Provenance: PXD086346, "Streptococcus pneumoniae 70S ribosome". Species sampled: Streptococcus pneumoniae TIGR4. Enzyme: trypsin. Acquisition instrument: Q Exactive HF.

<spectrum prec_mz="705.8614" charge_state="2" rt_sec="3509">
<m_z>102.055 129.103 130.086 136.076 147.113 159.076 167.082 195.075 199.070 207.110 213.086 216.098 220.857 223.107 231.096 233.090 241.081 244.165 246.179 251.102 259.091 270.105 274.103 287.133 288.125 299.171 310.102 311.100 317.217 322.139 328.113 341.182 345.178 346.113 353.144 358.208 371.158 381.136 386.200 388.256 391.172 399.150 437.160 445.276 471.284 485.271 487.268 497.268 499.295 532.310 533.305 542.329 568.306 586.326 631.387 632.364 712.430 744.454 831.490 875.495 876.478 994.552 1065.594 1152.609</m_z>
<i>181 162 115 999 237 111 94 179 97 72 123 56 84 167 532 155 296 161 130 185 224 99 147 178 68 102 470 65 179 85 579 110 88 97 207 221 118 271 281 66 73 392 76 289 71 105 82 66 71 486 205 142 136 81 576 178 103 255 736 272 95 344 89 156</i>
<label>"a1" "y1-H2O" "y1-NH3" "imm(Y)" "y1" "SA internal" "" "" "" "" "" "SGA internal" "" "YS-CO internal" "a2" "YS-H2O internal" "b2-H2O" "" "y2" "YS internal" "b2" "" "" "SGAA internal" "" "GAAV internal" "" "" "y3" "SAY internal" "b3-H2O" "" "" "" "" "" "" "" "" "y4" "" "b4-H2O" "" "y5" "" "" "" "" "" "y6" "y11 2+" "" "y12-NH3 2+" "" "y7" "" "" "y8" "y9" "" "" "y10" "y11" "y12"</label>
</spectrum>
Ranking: {"EESAYSIVSGAAVK": "confident"}
PTMs: none; Explained intensity: 65%; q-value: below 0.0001; Precursor neutral mass: 1409.708 Da